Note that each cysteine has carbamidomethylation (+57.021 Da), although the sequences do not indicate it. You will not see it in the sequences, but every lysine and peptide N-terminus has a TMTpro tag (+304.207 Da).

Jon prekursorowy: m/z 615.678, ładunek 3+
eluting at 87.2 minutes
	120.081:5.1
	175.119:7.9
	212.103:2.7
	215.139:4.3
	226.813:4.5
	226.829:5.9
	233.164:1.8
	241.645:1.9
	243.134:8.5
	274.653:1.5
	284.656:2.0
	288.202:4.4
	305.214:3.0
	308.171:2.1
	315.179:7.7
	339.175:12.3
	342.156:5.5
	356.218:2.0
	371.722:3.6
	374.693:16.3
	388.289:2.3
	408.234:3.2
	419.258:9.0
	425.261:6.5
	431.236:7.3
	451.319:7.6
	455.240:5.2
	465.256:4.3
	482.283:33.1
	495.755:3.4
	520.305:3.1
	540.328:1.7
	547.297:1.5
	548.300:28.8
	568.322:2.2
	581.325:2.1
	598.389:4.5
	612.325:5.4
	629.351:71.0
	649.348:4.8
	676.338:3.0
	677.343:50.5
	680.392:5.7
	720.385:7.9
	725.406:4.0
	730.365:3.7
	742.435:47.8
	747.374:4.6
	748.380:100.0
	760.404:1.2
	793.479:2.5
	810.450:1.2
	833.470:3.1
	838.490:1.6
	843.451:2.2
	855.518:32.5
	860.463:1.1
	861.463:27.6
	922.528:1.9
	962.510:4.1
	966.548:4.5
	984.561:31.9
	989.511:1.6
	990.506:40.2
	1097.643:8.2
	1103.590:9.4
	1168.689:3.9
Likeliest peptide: NEEALELLFGHLR
P(correct): 0.99
Other candidates: none close
PTMs: only the fixed ones; Formula: C77[13C]7H134N20[15N]2O24; Theoretical neutral mass: 1844.0117 Da; Backbone bonds with an ion: 12 of 12; Precursor neutral mass: 1844.012 Da; Stretches of unproven order: none
Annotation: 175.119: y1 | 288.202: y2 | 425.261: y3 | 482.283: y4 | 241.645: y4(2+) | 629.351: y5 | 315.179: y5(2+) | 742.435: y6 | 371.722: y6(2+) | 855.518: y7 | 984.561: y8 | 1097.643: y9 | 1168.689: y10 | 419.258: b1 | 548.300: b2 | 677.343: b3 | 748.380: b4 | 861.463: b5 | 990.506: b6 | 1103.590: b7 | 408.234: y3-17 | 465.256: y4-17 | 612.325: y5-17 | 725.406: y6-17 | 838.490: y7-17 | 966.548: y8-18 | 730.365: b4-18 | 843.451: b5-18 | 520.305: a2 | 649.348: a3 | 720.385: a4 | 833.470: a5 | 962.510: a6 | 215.139: LE-28 internal | 243.134: LE internal | 308.171: GHL internal | 342.156: FGH internal | 356.218: LEL internal | 455.240: LFGH internal | 120.081: imm. F | 305.214: whole tag

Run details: The sample was digested using trypsin. Mass spectrometer used: Orbitrap Fusion Lumos.